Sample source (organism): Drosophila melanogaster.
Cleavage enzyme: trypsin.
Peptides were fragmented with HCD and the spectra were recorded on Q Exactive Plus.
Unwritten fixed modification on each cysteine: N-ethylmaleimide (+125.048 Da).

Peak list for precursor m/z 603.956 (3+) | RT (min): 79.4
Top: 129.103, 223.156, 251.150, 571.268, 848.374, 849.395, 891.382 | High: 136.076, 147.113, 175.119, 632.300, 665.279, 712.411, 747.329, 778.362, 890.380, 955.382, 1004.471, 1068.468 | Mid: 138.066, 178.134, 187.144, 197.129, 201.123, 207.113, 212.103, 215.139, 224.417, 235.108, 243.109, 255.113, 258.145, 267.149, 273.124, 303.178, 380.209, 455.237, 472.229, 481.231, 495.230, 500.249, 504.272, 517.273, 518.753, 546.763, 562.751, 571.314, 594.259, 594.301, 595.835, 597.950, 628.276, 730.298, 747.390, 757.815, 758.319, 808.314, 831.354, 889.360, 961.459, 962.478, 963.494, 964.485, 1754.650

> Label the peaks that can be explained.
y1-H2O+ (129.10), Y immonium (136.08), y1+ (147.11), y2-NH3+ (258.15), y8-H2O++ (472.23), y8++ (481.23), y4-NH3+ (500.25), y4+ (517.27), p-H2O+++ (597.95), y5+ (632.30), b5+ (665.28), y6-NH3+ (730.30), y6+ (747.33), b6+ (778.36), y7-NH3+ (831.35), y7+ (848.37), b7+ (849.40), y8+ (961.46), b8+ (962.48)

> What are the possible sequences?
1) KYEEDLALTDDQNQK 99%

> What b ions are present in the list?
b5, b6, b7 and b8.

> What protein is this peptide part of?
Myosin heavy chain, non-muscle (zip, Q99323), residues 1066 to 1080; the same sequence is also encoded elsewhere (other genes: 1).

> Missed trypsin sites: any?
Missed cleavage count: 1; located after K1.

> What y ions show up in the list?
y1, y4, y5, y6, y7 and y8.